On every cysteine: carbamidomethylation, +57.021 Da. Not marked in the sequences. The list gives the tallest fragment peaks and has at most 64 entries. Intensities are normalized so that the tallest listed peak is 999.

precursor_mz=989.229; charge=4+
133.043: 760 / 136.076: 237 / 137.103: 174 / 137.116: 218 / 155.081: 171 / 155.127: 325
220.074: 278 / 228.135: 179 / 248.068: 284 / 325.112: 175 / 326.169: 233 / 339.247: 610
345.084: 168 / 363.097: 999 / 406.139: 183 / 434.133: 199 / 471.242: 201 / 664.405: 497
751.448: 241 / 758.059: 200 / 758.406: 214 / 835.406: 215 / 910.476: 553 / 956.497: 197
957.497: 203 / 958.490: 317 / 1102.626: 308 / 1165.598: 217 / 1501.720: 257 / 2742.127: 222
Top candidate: CSDAAGYPHATHDLEGPPLDAYSIQGQHTISPLDLAK[Label:13C(6)15N(2)]
Assignment confidence: strong
Intensity explained: 65%; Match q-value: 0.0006; Protein match: Poly(rC)-binding protein 1 (PCBP1, Q15365); Position in protein: 201-237; Species: Homo sapiens; Measured neutral mass: 3952.887 Da; Order not fixed by the main ion series: C1-S2, A5-G16, P17-Q27, H28-I30, P32-D34, L35-A36
Marked peaks: 133.043 (a1); 136.076 (imm. Y); 137.116 (y1-H2O); 155.081 (GP internal); 155.127 (y1); 220.074 (a2); 248.068 (b2); 326.169 (PLD internal); 339.247 (y3); 345.084 (b3-H2O); 363.097 (b3); 406.139 (a4); 434.133 (b4); 664.405 (y6); 751.448 (y7); 758.059 (y21^3+); 1102.626 (y10)

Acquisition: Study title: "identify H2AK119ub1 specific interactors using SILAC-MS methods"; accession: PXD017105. Taxon: Homo sapiens. The sample: strain: HEK293T; material: nuclear extract pull-down; extract: mononucleosome pull-down, in-gel digest; bait: H2AK119ub1 mononucleosome and unmodified H2A mononucleosome mixed. Protease: trypsin. Instrument: Q Exactive, HCD.